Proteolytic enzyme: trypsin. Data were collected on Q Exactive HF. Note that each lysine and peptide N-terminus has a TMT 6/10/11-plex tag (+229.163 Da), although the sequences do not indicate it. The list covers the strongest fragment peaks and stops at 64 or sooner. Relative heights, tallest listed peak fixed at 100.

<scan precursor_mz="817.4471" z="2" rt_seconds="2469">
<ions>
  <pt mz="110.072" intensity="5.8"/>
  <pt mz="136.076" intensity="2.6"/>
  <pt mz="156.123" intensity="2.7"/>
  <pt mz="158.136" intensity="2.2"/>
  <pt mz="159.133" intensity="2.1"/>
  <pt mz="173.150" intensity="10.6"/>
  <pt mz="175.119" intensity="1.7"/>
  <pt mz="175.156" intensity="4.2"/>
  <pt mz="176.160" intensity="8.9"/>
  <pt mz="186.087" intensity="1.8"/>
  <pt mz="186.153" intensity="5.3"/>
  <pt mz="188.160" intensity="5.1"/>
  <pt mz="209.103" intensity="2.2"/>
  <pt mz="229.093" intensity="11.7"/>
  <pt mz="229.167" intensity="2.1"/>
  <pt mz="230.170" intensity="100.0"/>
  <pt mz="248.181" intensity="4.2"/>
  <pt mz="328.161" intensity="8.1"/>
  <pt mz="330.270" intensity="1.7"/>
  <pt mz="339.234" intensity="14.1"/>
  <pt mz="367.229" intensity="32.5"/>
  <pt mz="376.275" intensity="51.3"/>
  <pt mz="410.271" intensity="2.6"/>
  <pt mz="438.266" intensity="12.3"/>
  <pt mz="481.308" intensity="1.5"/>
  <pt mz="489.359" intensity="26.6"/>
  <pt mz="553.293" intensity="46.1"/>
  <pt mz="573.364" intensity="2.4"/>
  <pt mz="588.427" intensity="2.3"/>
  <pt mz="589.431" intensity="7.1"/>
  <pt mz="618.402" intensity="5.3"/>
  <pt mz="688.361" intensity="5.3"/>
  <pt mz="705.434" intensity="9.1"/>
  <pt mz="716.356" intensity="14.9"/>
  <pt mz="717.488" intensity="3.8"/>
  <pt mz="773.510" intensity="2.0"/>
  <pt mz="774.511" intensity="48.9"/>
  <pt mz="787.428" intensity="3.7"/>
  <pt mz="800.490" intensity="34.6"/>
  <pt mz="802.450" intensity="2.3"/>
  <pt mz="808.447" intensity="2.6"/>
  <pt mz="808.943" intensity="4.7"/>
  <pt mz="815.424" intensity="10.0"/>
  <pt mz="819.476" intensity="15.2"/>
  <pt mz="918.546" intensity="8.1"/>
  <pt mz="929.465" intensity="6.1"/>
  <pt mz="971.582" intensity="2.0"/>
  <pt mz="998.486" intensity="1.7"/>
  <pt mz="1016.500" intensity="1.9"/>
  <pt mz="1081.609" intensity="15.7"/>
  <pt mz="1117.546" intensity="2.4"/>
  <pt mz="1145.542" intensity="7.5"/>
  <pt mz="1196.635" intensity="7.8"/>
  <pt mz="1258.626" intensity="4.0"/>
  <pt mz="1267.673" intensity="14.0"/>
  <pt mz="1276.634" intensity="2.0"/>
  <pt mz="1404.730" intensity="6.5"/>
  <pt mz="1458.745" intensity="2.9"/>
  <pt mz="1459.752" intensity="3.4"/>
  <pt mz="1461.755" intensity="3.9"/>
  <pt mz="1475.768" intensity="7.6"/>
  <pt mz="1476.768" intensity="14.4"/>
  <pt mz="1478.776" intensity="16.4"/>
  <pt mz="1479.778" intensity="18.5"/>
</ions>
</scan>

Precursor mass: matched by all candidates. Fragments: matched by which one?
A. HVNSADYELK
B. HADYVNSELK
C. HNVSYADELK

B fits best.

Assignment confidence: confident
Interpreted peaks: 376.275 [y1], 489.359 [y2], 618.402 [y3], 705.434 [y4], 819.476 [y5], 918.546 [y6], 1081.609 [y7], 1196.635 [y8], 1267.673 [y9], 367.229 [b1], 438.266 [b2], 553.293 [b3], 716.356 [b4], 815.424 [b5], 929.465 [b6], 1016.500 [b7], 1145.542 [b8], 1258.626 [b9], 802.450 [y5-NH3], 998.486 [b7-H2O], 339.234 [a1], 410.271 [a2], 688.361 [a4], 787.428 [a5], 1117.546 [a8], 808.447 [prec-H2O++], 808.943 [prec-NH3++], 110.072 [imm. H], 136.076 [imm. Y], 230.170 [tag ion]